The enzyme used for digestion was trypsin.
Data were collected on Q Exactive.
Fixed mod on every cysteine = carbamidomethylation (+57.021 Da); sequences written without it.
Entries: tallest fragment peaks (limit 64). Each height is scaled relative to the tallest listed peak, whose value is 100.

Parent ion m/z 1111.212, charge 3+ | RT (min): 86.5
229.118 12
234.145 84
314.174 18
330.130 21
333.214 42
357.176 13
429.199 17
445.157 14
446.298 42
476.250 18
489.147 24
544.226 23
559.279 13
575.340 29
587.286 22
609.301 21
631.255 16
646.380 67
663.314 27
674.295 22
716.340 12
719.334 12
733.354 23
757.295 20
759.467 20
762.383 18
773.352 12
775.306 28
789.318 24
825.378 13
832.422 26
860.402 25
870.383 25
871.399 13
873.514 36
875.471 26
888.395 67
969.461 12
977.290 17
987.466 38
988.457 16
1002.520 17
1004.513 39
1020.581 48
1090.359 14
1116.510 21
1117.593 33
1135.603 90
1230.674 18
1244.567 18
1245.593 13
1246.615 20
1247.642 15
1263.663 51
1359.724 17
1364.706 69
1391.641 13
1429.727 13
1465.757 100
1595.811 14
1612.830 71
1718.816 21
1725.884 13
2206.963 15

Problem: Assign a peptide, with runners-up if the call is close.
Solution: VDVDDSSGIVEQFTNLFTTQDFNIAELVSK, probability 99%

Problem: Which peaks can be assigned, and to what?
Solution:
229.118,internal VE
234.145,y2
314.174,b3
330.130,internal DVD
333.214,y3
357.176,internal VEQ
429.199,b4
445.157,internal DVDD
446.298,y4
476.250,internal FTNL
544.226,b5
575.340,y5
631.255,b6
646.380,y6
757.295,b8-H2O
759.467,y7
775.306,b8
860.402,a9
870.383,b9-H2O
871.399,b9-H2O iso1
873.514,y8
888.395,b9
969.461,b10-H2O
987.466,b10
988.457,b10 iso1
1020.581,y9
1116.510,b11
1117.593,y10-H2O
1135.603,y10
1244.567,b12
1263.663,y11
1364.706,y12
1391.641,b13
1465.757,y13
1595.811,y14-NH3
1612.830,y14

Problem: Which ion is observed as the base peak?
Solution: Ion y13 is the peak at m/z 1465.757: the last 13 residues (TTQDFNIAELVSK), charge 1+.